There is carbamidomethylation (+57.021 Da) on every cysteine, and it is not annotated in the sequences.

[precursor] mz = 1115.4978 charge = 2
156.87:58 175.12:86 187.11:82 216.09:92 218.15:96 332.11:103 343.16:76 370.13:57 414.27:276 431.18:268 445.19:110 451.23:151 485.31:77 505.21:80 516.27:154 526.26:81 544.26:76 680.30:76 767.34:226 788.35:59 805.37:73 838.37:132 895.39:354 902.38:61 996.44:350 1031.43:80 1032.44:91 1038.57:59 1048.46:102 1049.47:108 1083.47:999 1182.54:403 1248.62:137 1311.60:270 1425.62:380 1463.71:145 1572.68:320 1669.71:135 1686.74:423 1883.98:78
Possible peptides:
- VSEDINFNEVSTGASNDFER (confidence 99%)
Chemical formula: C93H140N26O38
Precursor neutral mass: 2228.981 Da
Stretches of unproven order: V1-S2, E3-D4, N16-D17, F18-E19
Assignments: 175.12: y1; 187.11: b2; 332.11: internal-SED; 343.16: internal-DIN; 431.18: b4; 445.19: internal-SEDI; 451.23: y3; 505.21: internal-NFNE; 516.27: a5; 526.26: b5-H2O; 544.26: b5; 680.30: y5; 767.34: y6; 788.35: b7-NH3; 805.37: b7; 838.37: y7; 895.39: y8; 902.38: b8-NH3; 996.44: y9; 1031.43: b9-NH3; 1032.44: b9-NH3 M+1; 1048.46: b9; 1049.47: b9 M+1; 1083.47: y10; 1182.54: y11; 1311.60: y12; 1425.62: y13; 1572.68: y14; 1669.71: y15-NH3; 1686.74: y15

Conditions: The sample comes from Staphylococcus aureus. Cytoplasmic protein extracts from cells grown 6 h, trypsin digestion, label-free spectral count nanoLC-MS/MS (TripleTOF 5600 or Q Exactive), in triplicate. Conditions of this sample: material: cytoplasmic proteins; method: label-free nanoLC-MS/MS. Enzyme used for proteolysis: trypsin.